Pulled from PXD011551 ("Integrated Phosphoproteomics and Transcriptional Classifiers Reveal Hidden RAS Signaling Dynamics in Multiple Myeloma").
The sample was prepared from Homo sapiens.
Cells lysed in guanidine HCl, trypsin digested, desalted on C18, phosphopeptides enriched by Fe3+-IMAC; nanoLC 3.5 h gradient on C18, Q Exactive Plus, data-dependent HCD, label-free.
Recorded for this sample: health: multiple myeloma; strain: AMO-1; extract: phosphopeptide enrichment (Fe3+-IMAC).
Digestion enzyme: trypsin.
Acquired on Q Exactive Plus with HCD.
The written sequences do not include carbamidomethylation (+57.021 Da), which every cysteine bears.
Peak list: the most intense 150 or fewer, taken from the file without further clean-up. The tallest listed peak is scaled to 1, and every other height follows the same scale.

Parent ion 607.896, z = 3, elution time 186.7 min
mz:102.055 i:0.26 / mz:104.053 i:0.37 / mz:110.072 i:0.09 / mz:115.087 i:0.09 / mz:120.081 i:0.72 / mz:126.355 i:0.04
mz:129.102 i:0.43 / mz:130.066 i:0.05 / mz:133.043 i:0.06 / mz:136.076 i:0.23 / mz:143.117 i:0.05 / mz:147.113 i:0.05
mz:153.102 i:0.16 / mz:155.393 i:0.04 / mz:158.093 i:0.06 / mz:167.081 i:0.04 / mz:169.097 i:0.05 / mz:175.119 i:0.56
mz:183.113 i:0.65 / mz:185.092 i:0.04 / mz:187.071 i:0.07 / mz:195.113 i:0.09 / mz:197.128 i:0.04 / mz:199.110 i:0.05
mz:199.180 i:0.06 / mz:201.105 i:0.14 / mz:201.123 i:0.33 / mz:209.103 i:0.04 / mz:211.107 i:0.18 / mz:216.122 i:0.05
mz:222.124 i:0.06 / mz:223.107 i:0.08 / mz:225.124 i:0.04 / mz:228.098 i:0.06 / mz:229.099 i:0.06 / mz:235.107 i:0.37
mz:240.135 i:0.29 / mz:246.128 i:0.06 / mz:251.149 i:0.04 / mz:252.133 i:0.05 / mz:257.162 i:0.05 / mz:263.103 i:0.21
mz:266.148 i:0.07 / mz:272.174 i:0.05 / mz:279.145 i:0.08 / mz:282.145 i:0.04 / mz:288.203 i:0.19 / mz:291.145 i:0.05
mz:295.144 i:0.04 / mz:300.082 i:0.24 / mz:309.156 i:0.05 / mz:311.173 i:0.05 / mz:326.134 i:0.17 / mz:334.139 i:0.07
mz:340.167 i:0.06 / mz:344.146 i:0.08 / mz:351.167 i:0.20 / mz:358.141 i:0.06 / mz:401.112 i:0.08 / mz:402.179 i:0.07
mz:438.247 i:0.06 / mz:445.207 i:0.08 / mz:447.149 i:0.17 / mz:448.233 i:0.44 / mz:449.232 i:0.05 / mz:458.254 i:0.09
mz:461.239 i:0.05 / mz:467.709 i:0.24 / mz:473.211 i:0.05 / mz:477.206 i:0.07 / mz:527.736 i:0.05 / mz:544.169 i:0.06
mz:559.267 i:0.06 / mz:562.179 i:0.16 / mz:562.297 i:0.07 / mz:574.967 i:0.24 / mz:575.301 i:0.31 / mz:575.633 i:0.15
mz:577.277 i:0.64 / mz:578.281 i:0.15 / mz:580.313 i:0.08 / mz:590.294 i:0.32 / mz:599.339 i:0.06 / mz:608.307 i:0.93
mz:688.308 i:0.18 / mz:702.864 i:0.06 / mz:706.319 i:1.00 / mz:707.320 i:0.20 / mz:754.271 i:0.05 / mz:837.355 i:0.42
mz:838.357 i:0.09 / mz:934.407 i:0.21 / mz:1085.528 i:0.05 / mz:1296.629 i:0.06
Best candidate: EVDFDS[Phospho]DPMEECLR
Match confidence: 0.99
Mods: phosphorylation on S6 | Formula: C71H109N18O32PS2 | Cleavages seen: 8 of 13 | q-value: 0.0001 | Taxon: Homo sapiens | Stretches of unproven order: E1-D3, F4-D7
Assignments: {"175.119": "y1", "288.203": "y2", "448.233": "y3", "577.277": "y4", "706.319": "y5", "837.355": "y6", "934.407": "y7", "467.709": "y7++", "344.146": "b3", "158.093": "y1-NH3", "559.267": "y4-H2O", "688.308": "y5-H2O", "211.107": "b2-H2O", "326.134": "b3-H2O", "102.055": "a1", "201.123": "a2", "201.105": "int(PM-CO)", "229.099": "int(PM)", "235.107": "int(DF-CO)", "263.103": "int(DF)", "358.141": "int(PME)", "104.053": "imm(M)", "120.081": "imm(F)", "133.043": "imm(C(cam))", "578.281": "y4 13C", "707.320": "y5 13C", "838.357": "y6 13C"}